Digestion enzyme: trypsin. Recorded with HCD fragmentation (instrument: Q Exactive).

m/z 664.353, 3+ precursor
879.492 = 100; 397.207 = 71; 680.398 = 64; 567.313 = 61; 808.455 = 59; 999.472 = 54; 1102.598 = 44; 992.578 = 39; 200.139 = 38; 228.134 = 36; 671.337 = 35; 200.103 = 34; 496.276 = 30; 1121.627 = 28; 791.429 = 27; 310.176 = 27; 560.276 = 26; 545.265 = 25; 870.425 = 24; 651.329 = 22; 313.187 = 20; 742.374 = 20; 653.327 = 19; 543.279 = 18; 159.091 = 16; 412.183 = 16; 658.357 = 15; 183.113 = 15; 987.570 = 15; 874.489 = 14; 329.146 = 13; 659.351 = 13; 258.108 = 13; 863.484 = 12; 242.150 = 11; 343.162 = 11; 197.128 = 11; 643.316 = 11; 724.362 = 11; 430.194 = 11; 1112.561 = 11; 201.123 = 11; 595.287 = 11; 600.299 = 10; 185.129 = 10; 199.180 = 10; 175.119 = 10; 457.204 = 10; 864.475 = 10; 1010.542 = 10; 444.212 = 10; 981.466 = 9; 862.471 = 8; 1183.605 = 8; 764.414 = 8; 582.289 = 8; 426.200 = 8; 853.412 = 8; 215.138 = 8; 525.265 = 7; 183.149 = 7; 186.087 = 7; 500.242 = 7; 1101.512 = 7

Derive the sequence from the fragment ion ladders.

From precursor m/z 664.353 and charge 3+, the neutral mass comes to 1990.037 Da.

y-ion ladder, read starting at the C-terminus, from H2O plus a proton (19.018):
y2 310.176: +291.158 = a gap that may be K + Y (this step gives no order)
y3 397.207: +87.031 = S
y4 496.276: +99.069 = V
y5 567.313: +71.037 = A
y6 680.398: +113.085 = L/I
y7 808.455: +128.057 = Q
y8 879.492: +71.037 = A
y9 992.578: +113.086 = L/I
y10 1121.627: +129.049 = E
Spacing between the final y ion and MH+: 869.42 = an open gap

For the b series, read from the N-terminus and start from a proton (1.007):
b ion 228.134: +227.127 = a gap that may be A + R, or L/I + N, or Q + V (this step gives no order)
b ion 430.194: +202.060 = a gap that may be A + M, or D + S (this step gives no order)
b ion 543.279: +113.085 = L/I
b ion 600.299: +57.020 = G
b ion 671.337: +71.038 = A
b ion 742.374: +71.037 = A
b ion 870.425: +128.051 = Q
b ion 999.472: +129.047 = E
b ion 1112.561: +113.089 = L/I
b ion 1183.605: +71.044 = A

Reading, N- to C-terminus: <227.127><202.060>LGAAQELAQLAVS<291.158> (unresolved stretches are given as masses). L = Leu or Ile.

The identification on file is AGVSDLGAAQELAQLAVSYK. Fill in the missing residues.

AGV weighs 227.127, for the gap of 227.127.
SD weighs 202.059, for the gap of 202.060.
YK weighs 291.158, for the gap of 291.158.
Whole peptide: calculated 1990.037 Da, measured 1990.037.

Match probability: 99%
Peak assignments: 185.129: LA internal, 200.103: AQ internal, 200.139: a3, 228.134: b3, 242.150: QL internal, 258.108: QE internal, 310.176: y2, 313.187: LAQ internal, 329.146: AQE internal, 397.207: y3, 412.183: b5-H2O, 430.194: b5, 496.276: y4, 525.265: b6-H2O, 543.279: b6, 567.313: y5, 582.289: b7-H2O, 600.299: b7, 653.327: b8-H2O, 671.337: b8, 680.398: y6, 724.362: b9-H2O, 742.374: b9, 791.429: y7-NH3, 808.455: y7, 853.412: b10-NH3, 862.471: y8-NH3, 870.425: b10, 879.492: y8, 981.466: b11-H2O, 992.578: y9, 999.472: b11, 1112.561: b12, 1121.627: y10, 1183.605: b13
Likely co-fragmented peptide: QGMFVIPFMTR, 2+, precursor 663.84. Ions: 175.119: y1, 186.087: b2, 651.329: y5, 764.414: y6, 863.484: y7, 1010.542: y8